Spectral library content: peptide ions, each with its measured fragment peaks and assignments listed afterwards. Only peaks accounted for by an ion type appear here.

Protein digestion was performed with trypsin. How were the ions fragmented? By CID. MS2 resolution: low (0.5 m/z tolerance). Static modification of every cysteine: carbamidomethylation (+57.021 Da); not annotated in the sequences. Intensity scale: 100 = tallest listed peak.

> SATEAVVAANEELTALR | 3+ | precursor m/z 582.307
359.22 ... 26 y3, 460.36 ... 35 y4, 544.30 ... 77 y10++, 559.20 ... 29 b6, 573.40 ... 100 y5, 574.44 ... 16 y5 iso1, 593.93 ... 35 y11++, 643.28 ... 23 b13++ or y12++,
658.32 ... 38 b7, 702.43 ... 19 y6, 743.19 ... 38 y14++, 794.12 ... 18 y15++
Confidence: 0.99

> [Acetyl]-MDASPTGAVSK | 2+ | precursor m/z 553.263
359.98 ... 3 b3, 446.96 ... 12 b4, 460.89 ... 100 y5, 466.79 ... 4 y10++, 659.30 ... 10 y7, 660.41 ... 4 y7 iso1, 746.38 ... 6 y8, 747.35 ... 2 y8 iso1,
932.36 ... 3 y10
Confidence: 0.90